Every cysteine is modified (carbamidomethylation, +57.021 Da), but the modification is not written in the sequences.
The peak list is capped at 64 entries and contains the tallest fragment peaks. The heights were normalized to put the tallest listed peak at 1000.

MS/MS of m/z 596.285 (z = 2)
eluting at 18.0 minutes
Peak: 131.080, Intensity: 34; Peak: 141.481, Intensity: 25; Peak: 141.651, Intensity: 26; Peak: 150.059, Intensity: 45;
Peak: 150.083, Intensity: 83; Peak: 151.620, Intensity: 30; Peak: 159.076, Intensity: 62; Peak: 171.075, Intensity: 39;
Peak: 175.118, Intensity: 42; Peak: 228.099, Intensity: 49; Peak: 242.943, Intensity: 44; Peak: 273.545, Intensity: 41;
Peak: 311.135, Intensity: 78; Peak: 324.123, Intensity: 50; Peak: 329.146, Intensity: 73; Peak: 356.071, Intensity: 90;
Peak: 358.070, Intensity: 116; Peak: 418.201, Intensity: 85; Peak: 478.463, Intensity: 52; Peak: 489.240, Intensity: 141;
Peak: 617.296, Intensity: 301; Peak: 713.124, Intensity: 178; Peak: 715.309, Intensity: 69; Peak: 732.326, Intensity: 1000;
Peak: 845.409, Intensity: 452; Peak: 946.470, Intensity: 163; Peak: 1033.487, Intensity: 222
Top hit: ASSTLDQANER, high, 99%
Intensity explained: 69%
Cleavages seen: 7 of 10
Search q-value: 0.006
Residues the ladder does not order: A1-S2, S3-T4, N9-E10
Annotation: y(6) at 732.326; y(7) at 845.409; y(5) at 617.296; y(9) at 1033.487; y(4) at 489.240; y(3) at 418.201; b(4)-H2O at 329.146; b(2) at 159.076; b(3)-H2O at 228.099; y(1) at 175.118; a(2) at 131.080

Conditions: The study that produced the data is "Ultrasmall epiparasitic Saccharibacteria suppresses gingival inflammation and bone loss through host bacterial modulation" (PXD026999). Organism of origin: Schaalia odontolytica. Experimental condition: material: cell wall; medium: brain heart infusion (BHI) broth; time: 24 h growth; extract: mutanolysin-released cell wall proteins. enzyme=trypsin. For these measurements the instrument was Orbitrap Fusion.